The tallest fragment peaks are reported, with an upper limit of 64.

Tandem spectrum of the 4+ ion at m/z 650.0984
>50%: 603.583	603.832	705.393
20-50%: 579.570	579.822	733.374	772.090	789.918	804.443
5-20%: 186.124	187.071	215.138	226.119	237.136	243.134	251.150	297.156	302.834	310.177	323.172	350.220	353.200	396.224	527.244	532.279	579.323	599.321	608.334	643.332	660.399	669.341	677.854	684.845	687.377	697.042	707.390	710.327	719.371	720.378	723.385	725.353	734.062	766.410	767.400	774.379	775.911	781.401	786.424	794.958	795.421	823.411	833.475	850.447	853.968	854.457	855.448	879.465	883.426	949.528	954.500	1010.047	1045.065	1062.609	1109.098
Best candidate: ADPPQAMNALMRLNQLKPGLQYK, 90%
Mods: none
Molecular formula: C114H189N33O32S2
Theoretical neutral mass: 2596.3618 Da
Mass error: +1.0 ppm
Backbone bonds with an ion: 9 of 22
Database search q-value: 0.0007
Protein match: Interleukin enhancer-binding factor 3 (Ilf3, Q9Z1X4)
Residues: 397-419
Observed mass: 2596.364 Da
Order taken from the database: A1-D2, A6-L10, M11-L16, G19-Q21, Y22-K23
Fragment matches:
- 187.071: b2
- 297.156: int. PQA
- 310.177: y2
- 323.172: int. PPQ
- 353.200: y6²⁺
- 396.224: int. PGLQ
- 603.583: y21⁴⁺
- 603.832: y21⁴⁺+i
- 608.334: y5
- 697.042: y18³⁺
- 705.393: y6
- 772.090: y20³⁺
- 786.424: y13-NH3²⁺
- 794.958: y13²⁺
- 804.443: y21³⁺
- 833.475: y7
- 1045.065: y18²⁺
- 1109.098: y19²⁺

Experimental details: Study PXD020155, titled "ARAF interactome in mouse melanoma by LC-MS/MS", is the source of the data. The sample under study is from Mus musculus. Experimental condition: strain: NRAS-mutated mouse melanoma cells; material: cultured melanoma cells; medium: HAM F-12 with 10% fetal bovine serum; extract: anti-ARAF immunoprecipitation, on-bead tryptic digest. The protein sample was treated with trypsin for digestion. The peptide ions were fragmented by HCD; the mass spectrometer was Q Exactive HF-X.